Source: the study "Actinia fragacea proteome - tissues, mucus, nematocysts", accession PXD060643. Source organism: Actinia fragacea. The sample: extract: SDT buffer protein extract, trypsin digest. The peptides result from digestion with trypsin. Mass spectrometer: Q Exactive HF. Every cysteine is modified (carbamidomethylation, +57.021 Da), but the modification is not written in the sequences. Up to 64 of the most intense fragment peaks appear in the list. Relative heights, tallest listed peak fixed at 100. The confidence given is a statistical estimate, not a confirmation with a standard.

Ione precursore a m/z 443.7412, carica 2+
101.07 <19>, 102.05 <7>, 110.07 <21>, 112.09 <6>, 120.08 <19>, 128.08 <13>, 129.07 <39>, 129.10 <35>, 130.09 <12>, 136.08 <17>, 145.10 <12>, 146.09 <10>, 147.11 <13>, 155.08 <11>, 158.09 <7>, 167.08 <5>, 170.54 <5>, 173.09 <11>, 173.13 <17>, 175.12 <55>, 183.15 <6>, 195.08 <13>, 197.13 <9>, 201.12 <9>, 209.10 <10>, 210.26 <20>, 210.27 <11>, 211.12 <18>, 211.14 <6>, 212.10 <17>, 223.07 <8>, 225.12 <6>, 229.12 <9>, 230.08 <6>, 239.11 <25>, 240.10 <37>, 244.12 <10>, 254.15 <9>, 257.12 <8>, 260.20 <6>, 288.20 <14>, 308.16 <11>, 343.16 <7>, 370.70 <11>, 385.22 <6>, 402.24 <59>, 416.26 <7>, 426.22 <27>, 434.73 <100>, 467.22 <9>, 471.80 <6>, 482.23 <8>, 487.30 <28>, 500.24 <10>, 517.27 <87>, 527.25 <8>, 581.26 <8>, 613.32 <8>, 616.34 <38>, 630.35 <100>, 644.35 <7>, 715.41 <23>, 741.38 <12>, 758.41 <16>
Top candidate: QQLDNLR
Assignment confidence: 99%
Also possible: none
Modifications: none | Chemical formula: C36H63N13O13 | Intensity explained: 53% | Cleavages seen: 6 of 6 | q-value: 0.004 | Protein: Alpha-actinin-1-like (LOC116297027, A0A6P8HXB0) | Location: 500-506 | Peptide ends: one end was not made by the enzyme
Identified fragments: a1 (101.07) | imm. R-NH3 (112.09) | y1-NH3 (158.09) | y1 (175.12) | int. LD-CO (201.12) | int. LD (229.12) | int. DN (230.08) | b2-H2O (239.11) | b2-NH3 (240.10) | b2 (257.12) | y2 (288.20) | int. LDN (343.16) | y6-H2O²⁺ (370.70) | y3-NH3 (385.22) | y3 (402.24) | precursor-H2O²⁺ (434.73) | b4-H2O (467.22) | y4-NH3 (500.24) | y4 (517.27) | b5-H2O (581.26) | y5-NH3 (613.32) | y5 (630.35) | y6-NH3 (741.38) | y6 (758.41)